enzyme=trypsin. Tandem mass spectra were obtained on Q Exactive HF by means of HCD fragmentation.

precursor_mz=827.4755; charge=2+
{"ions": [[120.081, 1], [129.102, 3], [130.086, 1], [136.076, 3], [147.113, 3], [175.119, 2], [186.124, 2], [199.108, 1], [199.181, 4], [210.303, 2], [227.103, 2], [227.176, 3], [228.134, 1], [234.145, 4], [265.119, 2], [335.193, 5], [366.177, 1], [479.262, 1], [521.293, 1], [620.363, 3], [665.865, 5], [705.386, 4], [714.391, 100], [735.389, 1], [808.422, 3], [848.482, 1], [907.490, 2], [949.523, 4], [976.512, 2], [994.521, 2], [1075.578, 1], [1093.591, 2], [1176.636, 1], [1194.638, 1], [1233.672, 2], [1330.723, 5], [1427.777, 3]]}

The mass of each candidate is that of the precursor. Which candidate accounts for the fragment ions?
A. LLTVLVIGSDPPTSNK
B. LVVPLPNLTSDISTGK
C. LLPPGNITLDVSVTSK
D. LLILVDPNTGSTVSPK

C = LLPPGNITLDVSVTSK. Counting the matched b and y ions gives 4 for A, 1 for B, 13 for C and 4 for D.

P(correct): 0.99
Peaks accounted for: 129.102 y1-H2O; 130.086 y1-NH3; 147.113 y1; 199.181 a2; 227.176 b2; 228.134 internal NI; 234.145 y2; 335.193 y3; 366.177 internal PPGN; 479.262 internal PPGNI; 521.293 y5; 620.363 y6; 665.865 y13^2+; 705.386 y14-H2O^2+; 714.391 y14^2+; 735.389 y7; 949.523 y9; 1233.672 y12; 1330.723 y13; 1427.777 y14